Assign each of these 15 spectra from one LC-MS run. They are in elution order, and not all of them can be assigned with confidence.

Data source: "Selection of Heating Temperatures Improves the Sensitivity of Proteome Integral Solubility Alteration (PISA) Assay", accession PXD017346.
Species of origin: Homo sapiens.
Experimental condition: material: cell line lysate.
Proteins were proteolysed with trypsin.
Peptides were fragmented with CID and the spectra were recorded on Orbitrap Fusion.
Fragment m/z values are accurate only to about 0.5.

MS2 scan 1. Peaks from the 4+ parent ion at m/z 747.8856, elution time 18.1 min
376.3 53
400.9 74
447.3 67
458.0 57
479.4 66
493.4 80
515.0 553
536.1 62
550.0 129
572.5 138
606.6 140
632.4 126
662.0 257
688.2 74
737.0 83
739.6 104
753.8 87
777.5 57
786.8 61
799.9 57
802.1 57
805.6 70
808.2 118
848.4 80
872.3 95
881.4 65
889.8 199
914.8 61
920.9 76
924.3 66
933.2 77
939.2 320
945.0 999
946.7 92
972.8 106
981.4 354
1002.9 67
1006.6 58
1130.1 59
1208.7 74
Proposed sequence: none found

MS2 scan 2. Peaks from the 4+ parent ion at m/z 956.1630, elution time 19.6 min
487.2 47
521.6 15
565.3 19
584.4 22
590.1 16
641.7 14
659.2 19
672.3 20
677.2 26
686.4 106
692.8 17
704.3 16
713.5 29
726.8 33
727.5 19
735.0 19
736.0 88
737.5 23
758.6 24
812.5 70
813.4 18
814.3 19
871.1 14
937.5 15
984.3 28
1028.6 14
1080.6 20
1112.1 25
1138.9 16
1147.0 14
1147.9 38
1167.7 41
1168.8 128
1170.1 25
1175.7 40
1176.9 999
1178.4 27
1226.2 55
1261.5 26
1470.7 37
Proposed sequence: [+229.1629]-QEPEVN[+0.9840]GGSGDAVPSGNEVSENM[+15.9949]EEEAENQAESR
Estimated confidence: leaning
Not ruled out: -
Ion assignments: 487.2 b2, 584.4 b3, 686.4 y6-H2O or b12++, 713.5 b4, 736.0 b13++, 812.5 b5, 813.4 b5 isotope, 984.3 b7, 1176.9 y21++, 1226.2 y22++, 1261.5 y23++, 1470.7 b13

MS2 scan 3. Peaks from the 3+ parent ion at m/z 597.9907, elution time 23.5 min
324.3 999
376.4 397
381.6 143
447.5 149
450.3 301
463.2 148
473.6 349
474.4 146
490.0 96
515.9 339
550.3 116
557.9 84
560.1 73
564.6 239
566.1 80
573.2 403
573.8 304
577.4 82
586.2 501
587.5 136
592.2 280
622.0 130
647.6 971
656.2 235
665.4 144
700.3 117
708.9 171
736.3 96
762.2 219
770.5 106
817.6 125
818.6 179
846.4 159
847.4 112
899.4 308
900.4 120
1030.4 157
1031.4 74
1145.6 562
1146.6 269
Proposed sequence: [+229.1629]-ALELNEMDPSSK[+229.1629]
Estimated confidence: confident
Not ruled out: -
Modifications: a TMT 6/10/11-plex tag on the N-terminus and a TMT 6/10/11-plex tag on K12
Chemical formula: C71[13C]8H132N16[15N]2O26S
Ion assignments: 324.3 y4++, 376.4 y1, 381.6 y5++, 447.5 y6++, 450.3 b6++, 463.2 y2, 515.9 b7++, 550.3 y3, 573.2 b8++, 592.2 precursor-H2O+++, 622.0 b9++, 647.6 y4, 656.2 b4 or b10-H2O++, 665.4 b10++, 708.9 b11++, 762.2 y5, 770.5 b5, 899.4 b6, 900.4 b6 isotope, 1030.4 b7, 1031.4 b7 isotope, 1145.6 b8, 1146.6 b8 isotope

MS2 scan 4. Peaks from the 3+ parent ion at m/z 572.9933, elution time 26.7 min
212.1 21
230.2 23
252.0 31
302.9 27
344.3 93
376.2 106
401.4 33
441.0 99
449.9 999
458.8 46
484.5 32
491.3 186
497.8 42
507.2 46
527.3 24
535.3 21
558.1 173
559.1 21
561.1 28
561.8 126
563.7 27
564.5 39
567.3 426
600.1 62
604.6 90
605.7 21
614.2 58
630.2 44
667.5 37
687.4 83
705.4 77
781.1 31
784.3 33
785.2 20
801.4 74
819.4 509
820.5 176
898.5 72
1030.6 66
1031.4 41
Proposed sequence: [+229.1629]-LGTGFNPNT[-18.0106]LDK[+229.1629]
Estimated confidence: fairly confident
Not ruled out: -
Modifications: a TMT 6/10/11-plex tag on the N-terminus, dehydration on T9 and a TMT 6/10/11-plex tag on K12
Chemical formula: C72[13C]8H127N17[15N]2O22
Ion assignments: 302.9 y3++, 344.3 y4++, 376.2 y1, 441.0 y6-H2O++, 449.9 y6++, 458.8 b7++, 491.3 y2, 497.8 y7-H2O++, 567.3 precursor-H2O+++, 687.4 y4, 705.4 b5, 819.4 b6, 820.5 b6 isotope, 1030.6 b8, 1031.4 b8 isotope

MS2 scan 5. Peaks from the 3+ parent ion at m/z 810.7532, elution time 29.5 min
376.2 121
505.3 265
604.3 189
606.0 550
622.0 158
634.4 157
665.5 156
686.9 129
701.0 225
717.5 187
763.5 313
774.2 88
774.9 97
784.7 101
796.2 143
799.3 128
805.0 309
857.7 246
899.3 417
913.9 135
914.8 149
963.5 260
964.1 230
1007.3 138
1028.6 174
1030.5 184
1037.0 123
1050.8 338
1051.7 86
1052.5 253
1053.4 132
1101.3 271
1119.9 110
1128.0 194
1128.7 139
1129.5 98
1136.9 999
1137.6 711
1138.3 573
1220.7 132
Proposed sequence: none found

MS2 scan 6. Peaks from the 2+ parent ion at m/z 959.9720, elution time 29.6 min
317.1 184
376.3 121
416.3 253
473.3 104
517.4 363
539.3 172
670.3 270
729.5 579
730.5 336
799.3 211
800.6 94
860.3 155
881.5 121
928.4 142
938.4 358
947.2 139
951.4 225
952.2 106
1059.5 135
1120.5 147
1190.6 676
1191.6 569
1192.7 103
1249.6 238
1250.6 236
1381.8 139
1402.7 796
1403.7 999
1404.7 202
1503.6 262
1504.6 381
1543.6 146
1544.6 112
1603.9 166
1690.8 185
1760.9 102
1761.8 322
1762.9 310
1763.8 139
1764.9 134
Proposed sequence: [+229.1629]-SVTPDMMEEMYK[+229.1629]
Estimated confidence: confident
Not ruled out: -
Modifications: a TMT 6/10/11-plex tag on the N-terminus and a TMT 6/10/11-plex tag on K12
Chemical formula: C77[13C]8H137N15[15N]2O26S3
Ion assignments: 317.1 b1, 376.3 y1, 416.3 b2, 517.4 b3, 539.3 y2, 670.3 y3, 729.5 b5, 730.5 b5 isotope, 799.3 y4, 860.3 b6, 928.4 y5, 1059.5 y6, 1120.5 b8, 1190.6 y7, 1191.6 y7 isotope, 1249.6 b9, 1250.6 b9 isotope, 1402.7 y9, 1503.6 y10, 1543.6 b11, 1544.6 b11 isotope

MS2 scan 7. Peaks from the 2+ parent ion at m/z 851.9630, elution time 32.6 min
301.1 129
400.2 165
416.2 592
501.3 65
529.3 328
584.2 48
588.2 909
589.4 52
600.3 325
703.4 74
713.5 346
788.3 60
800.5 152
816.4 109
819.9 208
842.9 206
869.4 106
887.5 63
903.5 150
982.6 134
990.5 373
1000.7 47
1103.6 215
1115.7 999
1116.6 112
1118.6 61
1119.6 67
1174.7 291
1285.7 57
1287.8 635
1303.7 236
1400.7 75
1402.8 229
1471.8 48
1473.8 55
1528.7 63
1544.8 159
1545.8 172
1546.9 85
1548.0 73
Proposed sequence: [+229.1629]-AVEALSSLDGDLAGR
Estimated confidence: confident
Not ruled out: -
Modifications: a TMT 6/10/11-plex tag on the N-terminus
Chemical formula: C69[13C]4H124N19[15N]O26
Ion assignments: 301.1 b1, 400.2 b2, 416.2 y4, 501.3 a3, 529.3 b3, 588.2 y6, 589.4 y6 isotope, 600.3 b4, 703.4 y7, 713.5 b5, 800.5 b6, 816.4 y8, 842.9 precursor-H2O++, 869.4 b7-H2O, 887.5 b7, 903.5 y9, 982.6 b8-H2O, 990.5 y10, 1000.7 b8, 1103.6 y11, 1115.7 b9, 1116.6 b9 isotope, 1174.7 y12, 1285.7 y13-H2O, 1287.8 b11, 1303.7 y13, 1400.7 b12, 1402.8 y14, 1471.8 b13, 1528.7 b14

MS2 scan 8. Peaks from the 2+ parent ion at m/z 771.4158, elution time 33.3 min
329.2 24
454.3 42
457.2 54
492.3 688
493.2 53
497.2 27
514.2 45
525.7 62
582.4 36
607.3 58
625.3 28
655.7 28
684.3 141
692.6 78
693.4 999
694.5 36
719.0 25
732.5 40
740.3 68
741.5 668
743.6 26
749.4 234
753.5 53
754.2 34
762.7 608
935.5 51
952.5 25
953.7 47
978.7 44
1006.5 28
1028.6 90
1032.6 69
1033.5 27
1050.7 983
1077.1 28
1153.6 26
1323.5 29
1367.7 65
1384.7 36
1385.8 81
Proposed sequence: [+229.1629]-VQQTVQDLFGR with a sodium ion in place of a proton (+21.982 Da) (unlocalised)
Estimated confidence: doubtful
Not ruled out: -
Ion assignments: 329.2 b1, 457.2 b2, 492.3 y4, 493.2 y4 isotope, 607.3 y10++, 740.3 y6-NH3, 762.7 precursor-H2O++, 1032.6 b7-H2O, 1050.7 b7, 1367.7 b10

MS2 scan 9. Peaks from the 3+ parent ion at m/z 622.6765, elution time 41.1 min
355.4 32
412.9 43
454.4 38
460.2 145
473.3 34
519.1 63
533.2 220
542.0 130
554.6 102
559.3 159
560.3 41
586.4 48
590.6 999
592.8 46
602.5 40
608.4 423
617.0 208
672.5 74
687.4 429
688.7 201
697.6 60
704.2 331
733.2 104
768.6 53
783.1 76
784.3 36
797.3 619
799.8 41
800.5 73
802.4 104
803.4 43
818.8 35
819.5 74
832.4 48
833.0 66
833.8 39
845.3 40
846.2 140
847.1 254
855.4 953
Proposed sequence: [+229.1629]-TEVIQLEDTLAQVR and a sodium ion in place of a proton (+21.982 Da), position not fixed by the fragments
Estimated confidence: fairly confident
Not ruled out: -
Ion assignments: 460.2 b2, 473.3 y4, 559.3 b3, 560.3 b3 isotope, 586.4 y5, 590.6 b8++, 617.0 precursor-H2O+++, 672.5 b4, 687.4 y6, 704.2 y12++, 733.2 b11++, 768.6 y13++, 797.3 b12++, 800.5 b5, 802.4 y7, 803.4 y7 isotope

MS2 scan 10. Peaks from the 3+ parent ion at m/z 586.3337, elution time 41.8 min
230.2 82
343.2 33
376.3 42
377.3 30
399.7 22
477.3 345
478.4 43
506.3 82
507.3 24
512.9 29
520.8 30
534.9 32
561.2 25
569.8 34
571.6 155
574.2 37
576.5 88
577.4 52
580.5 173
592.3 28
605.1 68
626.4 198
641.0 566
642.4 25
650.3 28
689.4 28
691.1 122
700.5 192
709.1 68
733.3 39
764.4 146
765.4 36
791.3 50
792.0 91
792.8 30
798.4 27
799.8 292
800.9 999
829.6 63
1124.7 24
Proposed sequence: unidentified

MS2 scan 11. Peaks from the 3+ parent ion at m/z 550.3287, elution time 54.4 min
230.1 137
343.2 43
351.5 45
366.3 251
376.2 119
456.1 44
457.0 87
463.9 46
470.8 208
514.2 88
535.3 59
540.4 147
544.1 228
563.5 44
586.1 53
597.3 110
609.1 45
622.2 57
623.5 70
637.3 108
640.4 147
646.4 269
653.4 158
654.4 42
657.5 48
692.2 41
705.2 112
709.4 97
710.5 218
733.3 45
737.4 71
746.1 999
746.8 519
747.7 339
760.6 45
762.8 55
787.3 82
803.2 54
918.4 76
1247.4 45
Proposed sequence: [+229.1629]-ILFVSESVFK[+229.1629] plus a sodium ion in place of a proton (+21.982 Da), site not determined
Estimated confidence: tentative
Not ruled out: -
Ion assignments: 343.2 b1, 376.2 y1, 456.1 b2, 470.8 b6++, 514.2 b7++, 597.3 y8++, 622.2 y3, 637.3 b9++, 692.2 y4-NH3, 709.4 y4

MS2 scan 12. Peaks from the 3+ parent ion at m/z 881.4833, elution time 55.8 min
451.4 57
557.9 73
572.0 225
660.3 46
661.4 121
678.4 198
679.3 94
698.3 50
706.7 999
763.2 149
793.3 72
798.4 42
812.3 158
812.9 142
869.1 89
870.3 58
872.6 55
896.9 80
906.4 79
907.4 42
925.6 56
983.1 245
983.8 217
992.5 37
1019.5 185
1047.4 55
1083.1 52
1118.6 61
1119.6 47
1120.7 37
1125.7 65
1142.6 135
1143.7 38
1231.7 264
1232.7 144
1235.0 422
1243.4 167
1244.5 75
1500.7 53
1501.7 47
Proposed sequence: [+229.1629]-GSLREEIQPGDIVIIDQFIDR
Estimated confidence: confident
Not ruled out: -
Modifications: a TMT 6/10/11-plex tag on the N-terminus
Chemical formula: C114[13C]4H193N30[15N]O37
Ion assignments: 451.4 b6++, 572.0 b8++, 660.3 y5-H2O, 661.4 y5-NH3, 678.4 y5, 679.3 y5 isotope, 706.7 b11++, 763.2 b12++, 793.3 y6, 812.3 b13++, 869.1 b14++, 906.4 y7, 907.4 y7 isotope, 925.6 b15++, 983.1 b16++, 1019.5 y8, 1118.6 y9, 1119.6 y9 isotope, 1125.7 b8-NH3, 1142.6 b8, 1143.7 b8 isotope, 1231.7 y10, 1232.7 y10 isotope, 1235.0 b20++, 1500.7 y13, 1501.7 y13 isotope

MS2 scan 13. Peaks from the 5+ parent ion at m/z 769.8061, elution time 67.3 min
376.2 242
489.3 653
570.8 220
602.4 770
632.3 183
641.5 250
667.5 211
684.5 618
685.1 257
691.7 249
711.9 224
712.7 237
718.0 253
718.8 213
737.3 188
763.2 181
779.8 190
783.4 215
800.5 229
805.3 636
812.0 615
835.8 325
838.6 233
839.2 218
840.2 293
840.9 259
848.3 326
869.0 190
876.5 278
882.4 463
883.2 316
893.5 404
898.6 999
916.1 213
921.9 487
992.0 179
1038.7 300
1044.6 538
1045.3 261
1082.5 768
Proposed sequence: [+229.1629]-FVSAIEGMHPNQEDHETFVDINPLTGIILK[+229.1629] + a sodium ion in place of a proton (+21.982 Da) (site open)
Estimated confidence: tentative
Not ruled out: [+229.1629]-C[+57.0215]PNNPSC[+57.0215]PPLLRMNLEAHLK[+229.1629]EC[+57.0215]EHIK[+229.1629] (doubtful)
Ion assignments (first sequence): 376.2 y1, 489.3 y2, 602.4 y3, 641.5 b15+++, 684.5 b16+++, 812.0 y19+++, 835.8 b13++, 876.5 b6, 882.4 y21+++

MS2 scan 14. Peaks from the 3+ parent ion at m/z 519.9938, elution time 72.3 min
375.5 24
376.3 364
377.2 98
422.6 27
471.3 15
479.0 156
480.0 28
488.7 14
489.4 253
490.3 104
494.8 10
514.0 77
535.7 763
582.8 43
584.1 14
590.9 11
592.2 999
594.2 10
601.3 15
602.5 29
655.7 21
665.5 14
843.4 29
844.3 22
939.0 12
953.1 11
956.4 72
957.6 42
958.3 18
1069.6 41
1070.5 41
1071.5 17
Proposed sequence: TEALSVIELLLK[+229.1629]
Estimated confidence: fairly confident
Not ruled out: -
Modifications: a TMT 6/10/11-plex tag on K12
Chemical formula: C69[13C]4H129N14[15N]O21
Ion assignments: 376.3 y1, 377.2 y1 isotope, 479.0 b9++, 489.4 y2, 490.3 y2 isotope, 514.0 precursor-H2O+++, 535.7 b10++, 582.8 b11-H2O++, 592.2 b11++, 601.3 b6, 602.5 y3, 843.4 b8, 956.4 b9, 1069.6 b10

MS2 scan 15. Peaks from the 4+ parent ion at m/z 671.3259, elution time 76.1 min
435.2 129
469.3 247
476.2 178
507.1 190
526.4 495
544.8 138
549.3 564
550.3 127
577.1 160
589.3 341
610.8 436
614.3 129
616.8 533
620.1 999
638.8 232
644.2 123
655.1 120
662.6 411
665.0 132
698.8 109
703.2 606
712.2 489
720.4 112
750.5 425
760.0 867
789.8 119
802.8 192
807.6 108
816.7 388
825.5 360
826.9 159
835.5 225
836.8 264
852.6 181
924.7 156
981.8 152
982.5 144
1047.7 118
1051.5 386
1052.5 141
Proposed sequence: [+229.1629]-VFIMDNC[+57.0215]EELIPEYLNFIR with a calcium ion in place of two protons (+37.947 Da); the site is not settled
Estimated confidence: fairly confident
Not ruled out: -
Ion assignments: 435.2 y3, 476.2 b2, 526.4 y8++, 549.3 y4, 550.3 y4 isotope, 589.3 b3, 703.2 b9++, 720.4 b4, 760.0 b10++, 816.7 b11++, 825.5 y6, 835.5 b5, 924.7 y14++, 981.8 y15++, 1047.7 y16++, 1051.5 y8, 1052.5 y8 isotope